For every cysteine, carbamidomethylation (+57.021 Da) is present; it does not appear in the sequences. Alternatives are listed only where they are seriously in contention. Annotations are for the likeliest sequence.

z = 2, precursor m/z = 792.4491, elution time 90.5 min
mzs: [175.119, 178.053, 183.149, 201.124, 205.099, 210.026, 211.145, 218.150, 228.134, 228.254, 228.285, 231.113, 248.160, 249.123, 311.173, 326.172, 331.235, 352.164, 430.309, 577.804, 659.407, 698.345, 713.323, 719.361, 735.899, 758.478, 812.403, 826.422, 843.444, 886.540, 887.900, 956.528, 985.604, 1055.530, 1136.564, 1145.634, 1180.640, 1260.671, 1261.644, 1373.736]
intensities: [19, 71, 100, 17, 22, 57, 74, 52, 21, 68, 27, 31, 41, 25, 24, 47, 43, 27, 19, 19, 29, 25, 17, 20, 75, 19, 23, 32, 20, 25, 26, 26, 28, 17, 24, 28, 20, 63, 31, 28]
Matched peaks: a2 (183.15) | y2-NH3 (201.12) | b2 (211.15) | y2 (218.15) | internal-VQ (228.13) | internal-PLD (326.17) | y3 (331.24) | y4 (430.31) | y6 (659.41) | b6 (698.35) | y13^2 (735.90) | y7 (758.48) | b7 (826.42) | y8 (886.54) | y9 (985.60) | b10-H2O (1136.56) | y10 (1145.63) | y11 (1260.67) | y12 (1373.74)
Sequences that fit:
- LPLDCVQVQTVLAK: near certain
Modifications: only the fixed ones
Elemental formula: C70H122N18O21S
Precursor mass error: +5.3 ppm
Bond coverage: 11 of 13
Neutral mass: 1582.884 Da
Order taken from the database: Q9-T10, A13-K14

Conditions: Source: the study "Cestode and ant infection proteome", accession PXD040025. The sample under study is from Temnothorax nylanderi. Proteolysis: trypsin. Instrument and fragmentation method: Q Exactive HF, HCD.